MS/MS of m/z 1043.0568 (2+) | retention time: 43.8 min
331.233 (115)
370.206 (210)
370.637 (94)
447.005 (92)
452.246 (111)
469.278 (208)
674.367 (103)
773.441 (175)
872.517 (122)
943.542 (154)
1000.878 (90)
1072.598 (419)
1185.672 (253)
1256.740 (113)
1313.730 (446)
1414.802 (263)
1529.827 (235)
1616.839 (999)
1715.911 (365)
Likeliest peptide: GLAQVSDTGAIEAVVDDILAK [99%]
Elemental formula: C90H153N23O33 | Organism: Myxococcus xanthus | Precursor neutral mass: 2084.099 Da
Fragment annotation: 331.233: y_3; 674.367: y_6; 773.441: y_7; 872.517: y_8; 943.542: y_9; 1072.598: y_10; 1185.672: y_11; 1313.730: y_13; 1414.802: y_14; 1529.827: y_15; 1616.839: y_16; 1715.911: y_17; 370.206: b_4; 469.278: b_5; 452.246: b_5-NH3

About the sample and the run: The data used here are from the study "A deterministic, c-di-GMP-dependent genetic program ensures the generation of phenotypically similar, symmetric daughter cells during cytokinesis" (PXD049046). The sample was taken from Myxococcus xanthus. Conditions of this sample: material: cells; treatment: biotin 100 µM and cephalexin 35 µg/ml; time: 4 h; medium: 1% CTT liquid medium; extract: streptavidin enrichment of biotinylated proteins, on-bead tryptic digest. Protein cleavage by trypsin. The measurements used Orbitrap Exploris 480 as the mass spectrometer and HCD for fragmentation.